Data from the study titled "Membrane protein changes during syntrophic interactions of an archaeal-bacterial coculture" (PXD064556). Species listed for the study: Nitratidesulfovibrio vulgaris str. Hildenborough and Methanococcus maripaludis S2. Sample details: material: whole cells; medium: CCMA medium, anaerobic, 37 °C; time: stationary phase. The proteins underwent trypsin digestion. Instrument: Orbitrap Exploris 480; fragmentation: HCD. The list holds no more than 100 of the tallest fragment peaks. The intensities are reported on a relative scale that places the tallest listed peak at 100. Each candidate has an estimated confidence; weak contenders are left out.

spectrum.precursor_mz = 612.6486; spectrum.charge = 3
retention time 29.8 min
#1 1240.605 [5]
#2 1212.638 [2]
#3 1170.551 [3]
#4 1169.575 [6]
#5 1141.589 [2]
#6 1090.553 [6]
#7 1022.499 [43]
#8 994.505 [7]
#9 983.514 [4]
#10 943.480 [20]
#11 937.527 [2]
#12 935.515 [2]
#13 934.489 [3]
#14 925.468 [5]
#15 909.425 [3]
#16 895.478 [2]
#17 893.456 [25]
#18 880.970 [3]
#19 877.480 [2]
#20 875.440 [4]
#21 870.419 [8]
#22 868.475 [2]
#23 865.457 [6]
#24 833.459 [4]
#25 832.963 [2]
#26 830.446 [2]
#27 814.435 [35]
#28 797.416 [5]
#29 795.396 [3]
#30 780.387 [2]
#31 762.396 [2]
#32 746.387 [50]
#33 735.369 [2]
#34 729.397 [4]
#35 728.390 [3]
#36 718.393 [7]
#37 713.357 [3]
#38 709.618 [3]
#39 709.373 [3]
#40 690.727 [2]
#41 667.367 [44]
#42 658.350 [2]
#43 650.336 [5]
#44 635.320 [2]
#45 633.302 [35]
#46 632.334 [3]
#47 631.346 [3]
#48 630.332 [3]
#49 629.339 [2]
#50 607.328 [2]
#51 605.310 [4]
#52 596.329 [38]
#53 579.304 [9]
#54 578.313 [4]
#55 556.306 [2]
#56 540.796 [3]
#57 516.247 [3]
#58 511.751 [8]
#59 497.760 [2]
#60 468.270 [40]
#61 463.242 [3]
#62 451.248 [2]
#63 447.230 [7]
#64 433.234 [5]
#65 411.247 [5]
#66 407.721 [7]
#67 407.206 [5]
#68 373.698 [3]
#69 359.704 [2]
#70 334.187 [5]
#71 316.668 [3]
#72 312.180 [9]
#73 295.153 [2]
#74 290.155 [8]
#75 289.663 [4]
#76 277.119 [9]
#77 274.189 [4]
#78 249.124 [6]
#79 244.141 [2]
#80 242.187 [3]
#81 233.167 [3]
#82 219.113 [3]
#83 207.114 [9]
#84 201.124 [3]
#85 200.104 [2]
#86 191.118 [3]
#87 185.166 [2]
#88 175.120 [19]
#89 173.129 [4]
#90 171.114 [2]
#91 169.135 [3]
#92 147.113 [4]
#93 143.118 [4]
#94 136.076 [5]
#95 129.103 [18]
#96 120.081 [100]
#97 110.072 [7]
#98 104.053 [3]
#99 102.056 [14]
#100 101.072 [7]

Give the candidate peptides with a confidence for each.
SRYPELFEFAQGVHR
Assignment confidence: 0.99

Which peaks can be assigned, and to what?
175.12 is y1; 312.18 is y2; 411.25 is y3; 468.27 is y4; 596.33 is y5; 667.37 is y6; 334.19 is y6++; 814.44 is y7; 407.72 is y7++; 943.48 is y8; 1090.55 is y9; 244.14 is b2; 407.21 is b3; 633.30 is b5; 746.39 is b6; 373.70 is b6++; 893.46 is b7; 447.23 is b7++; 1022.50 is b8; 511.75 is b8++; 1169.58 is b9; 1240.61 is b10; 295.15 is y2-NH3; 451.25 is y4-NH3; 579.30 is y5-NH3; 290.16 is y5-NH3++; 650.34 is y6-NH3; 797.42 is y7-NH3; 925.47 is y8-H2O; 463.24 is y8-H2O++; 875.44 is b7-H2O; 605.31 is a5; 718.39 is a6; 865.46 is a7; 994.51 is a8; 191.12 is internal-FA-CO; 200.10 is internal-AQ; 219.11 is internal-FA; 249.12 is internal-FE-CO; 277.12 is internal-FE; 101.07 is imm Q; 102.06 is imm E; 110.07 is imm H; 120.08 is imm F; 136.08 is imm Y

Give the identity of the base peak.
The identity of the m/z 120.081 peak is imm F: the immonium ion of phenylalanine.

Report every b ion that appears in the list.
b2, b3, b5, b6, b7, b8, b9 and b10.